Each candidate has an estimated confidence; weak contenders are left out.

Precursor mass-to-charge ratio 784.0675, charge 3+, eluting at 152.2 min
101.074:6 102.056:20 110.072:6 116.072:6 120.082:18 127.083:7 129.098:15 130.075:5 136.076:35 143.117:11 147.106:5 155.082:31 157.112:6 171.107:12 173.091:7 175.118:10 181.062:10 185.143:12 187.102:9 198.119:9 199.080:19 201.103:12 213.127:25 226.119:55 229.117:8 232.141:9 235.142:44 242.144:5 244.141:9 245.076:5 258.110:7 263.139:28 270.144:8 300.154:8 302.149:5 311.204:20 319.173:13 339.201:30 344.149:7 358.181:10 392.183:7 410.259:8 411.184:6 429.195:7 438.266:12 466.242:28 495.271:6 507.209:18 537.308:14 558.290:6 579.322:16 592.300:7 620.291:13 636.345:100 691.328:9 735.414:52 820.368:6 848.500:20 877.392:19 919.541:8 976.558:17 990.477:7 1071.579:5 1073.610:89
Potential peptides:
1) YVEDIAEGIESAPGALVGLFSGR, probability 99%
Explained intensity: 73%
Bond coverage: 19 of 22
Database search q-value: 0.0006
Annotated peaks:
imm(E): 102.06
imm(F): 120.08
imm(Y): 136.08
int. PG: 155.08
y1: 175.12
int. APG: 226.12
int. VE: 229.12
y2: 232.14
a2: 235.14
int. ED: 245.08
int. AEG: 258.11
b2: 263.14
int. DIA: 300.15
y3-NH3: 302.15
y3: 319.17
int. PGAL: 339.20
b3: 392.18
int. EDIA: 429.20
y4: 466.24
b4: 507.21
y11^2: 537.31
y5: 579.32
a5: 592.30
b5: 620.29
y6: 636.35
b6: 691.33
y7: 735.41
b7: 820.37
y8: 848.50
b8: 877.39
y9: 919.54
y10: 976.56
b9: 990.48
y11: 1073.61

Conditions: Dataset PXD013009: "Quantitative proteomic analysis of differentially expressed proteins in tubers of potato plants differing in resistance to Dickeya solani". The specimen is from Solanum tuberosum. The study compares tuber proteomes of potato cultivars and diploid Solanum hybrid clones that are highly resistant or susceptible to the soft-rot bacterium Dickeya solani. Tubers were wounded and inoculated with bacteria, mock-inoculated with water, or left intact, and sampled 8 hours later for label-free proteomics. Experimental condition: material: tuber tissue. The digest was prepared with trypsin. Spectrometer: Q Exactive.